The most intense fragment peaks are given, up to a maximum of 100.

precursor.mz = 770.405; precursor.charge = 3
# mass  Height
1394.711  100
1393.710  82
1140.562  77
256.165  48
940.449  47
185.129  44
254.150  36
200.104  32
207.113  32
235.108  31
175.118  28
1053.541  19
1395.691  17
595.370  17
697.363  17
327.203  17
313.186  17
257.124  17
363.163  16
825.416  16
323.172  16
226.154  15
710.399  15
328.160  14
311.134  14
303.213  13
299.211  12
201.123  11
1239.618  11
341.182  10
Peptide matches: {"YAQQALAAVPGVSLDDDAVHLR": 0.99}
Formula: C101H161N29O33; Calculated mass: 2308.1812 Da; Intensity explained: 90%; Bonds covered: 11 of 21; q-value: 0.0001; Neutral mass: 2308.193 Da
Fragment ions: y13+ M+1 at 1394.711 | y13+ at 1393.710 | y10+ at 1140.562 | internal-ALA at 256.165 | y8+ at 940.449 | internal-AL at 185.129 | internal-VPG at 254.150 | internal-AQ at 200.104 | a2+ at 207.113 | b2+ at 235.108 | y1+ at 175.118 | y9+ at 1053.541 | y5+ at 595.370 | y13++ at 697.363 | internal-ALAA at 327.203 | internal-QAL at 313.186 | internal-QQ at 257.124 | b3+ at 363.163 | y7+ at 825.416 | y6+ at 710.399 | internal-AQQ at 328.160 | internal-SL at 201.123 | y11+ at 1239.618 | internal-PGVS at 341.182

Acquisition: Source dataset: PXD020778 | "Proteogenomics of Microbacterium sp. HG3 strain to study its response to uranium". Origin (species): Microbacterium sp. Sample conditions: strain: HG3. The enzyme used for digestion was trypsin. Measurements were performed with Q Exactive HF as the instrument.